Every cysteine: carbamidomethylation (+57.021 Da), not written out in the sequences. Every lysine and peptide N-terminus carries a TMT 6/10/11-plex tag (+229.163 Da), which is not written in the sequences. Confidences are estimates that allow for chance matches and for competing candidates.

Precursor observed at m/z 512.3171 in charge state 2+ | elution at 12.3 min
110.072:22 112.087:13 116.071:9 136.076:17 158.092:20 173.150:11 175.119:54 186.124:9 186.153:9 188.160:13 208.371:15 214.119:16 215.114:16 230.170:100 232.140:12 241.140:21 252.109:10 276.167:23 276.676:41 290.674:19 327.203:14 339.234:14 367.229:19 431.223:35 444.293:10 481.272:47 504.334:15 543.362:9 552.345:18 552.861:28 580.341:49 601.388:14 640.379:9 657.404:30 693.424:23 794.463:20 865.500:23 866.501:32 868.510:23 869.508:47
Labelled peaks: 230.170 [cleaved tag], 175.119 [y1], 580.341 [b3], 481.272 [b2], 657.404 [y6], 693.424 [b4], 110.072 [Imm-H], 158.092 [y1-NH3], 367.229 [b1], 552.345 [a3], 215.114 [y2-NH3], 339.234 [a1], 327.203 [int NVI], 112.087 [Imm-R-NH3], 232.140 [y2], 444.293 [y4], 640.379 [y6-NH3], 543.362 [y5]
Sequence: HNVIVGR
Estimated probability: 0.99
Chemical formula: C42[13C]4H79N14[15N]O11 | Monoisotopic mass: 1022.6188 Da | Precursor mass error: +0.8 ppm | Intensity explained: 52% | Bonds covered: 6 of 6 | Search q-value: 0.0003 | Taxon: Homo sapiens | Observed mass: 1022.620 Da

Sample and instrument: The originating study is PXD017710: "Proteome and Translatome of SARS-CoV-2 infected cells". Source organism: Homo sapiens. Experimental condition: run type: fraction series; material: cells; fraction: 5. Cleaved with trypsin. Instrument: Q Exactive HF, HCD.